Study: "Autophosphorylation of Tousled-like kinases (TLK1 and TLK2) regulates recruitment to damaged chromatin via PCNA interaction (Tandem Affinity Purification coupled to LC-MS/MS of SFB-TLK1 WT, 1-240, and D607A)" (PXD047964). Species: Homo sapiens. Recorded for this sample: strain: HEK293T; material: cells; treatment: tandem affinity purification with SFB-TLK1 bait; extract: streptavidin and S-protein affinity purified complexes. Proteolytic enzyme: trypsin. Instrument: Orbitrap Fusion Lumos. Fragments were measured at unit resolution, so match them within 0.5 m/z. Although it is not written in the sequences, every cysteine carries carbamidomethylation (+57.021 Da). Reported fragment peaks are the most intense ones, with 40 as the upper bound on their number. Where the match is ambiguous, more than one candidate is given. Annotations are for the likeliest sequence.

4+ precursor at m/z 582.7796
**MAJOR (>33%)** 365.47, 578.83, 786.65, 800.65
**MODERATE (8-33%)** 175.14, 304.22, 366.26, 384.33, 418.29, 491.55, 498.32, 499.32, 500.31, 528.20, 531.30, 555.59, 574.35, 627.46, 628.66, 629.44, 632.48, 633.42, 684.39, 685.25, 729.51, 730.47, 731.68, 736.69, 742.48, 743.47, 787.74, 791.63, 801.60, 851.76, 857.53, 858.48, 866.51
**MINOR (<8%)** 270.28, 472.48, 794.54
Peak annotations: 175.14 (y1), 270.28 (b2), 304.22 (y2), 365.47 (y6^2+), 384.33 (b3), 418.29 (y3), 491.55 (y8^2+ or y12^3+), 498.32 (b4), 531.30 (y4), 555.59 (y9^2+), 627.46 (b5), 632.48 (y5), 633.42 (y5 isotope), 729.51 (y6), 736.69 (y12^2+), 742.48 (b6), 791.63 (b13-18^2+), 800.65 (b13^2+), 851.76 (y14^2+), 857.53 (b7), 858.48 (b7 isotope), 866.51 (y7)
Peptide call: RINNEDN(+0.98)SQFKDHPTLNER (75%); RINNEDNSQ(+0.98)FKDHPTLNER (10%); RINN(+0.98)EDNSQFKDHPTLNER (5%)
These differ only in where the modification sits.
Source protein: Serine/threonine-protein kinase tousled-like 1 (TLK1, Q9UKI8)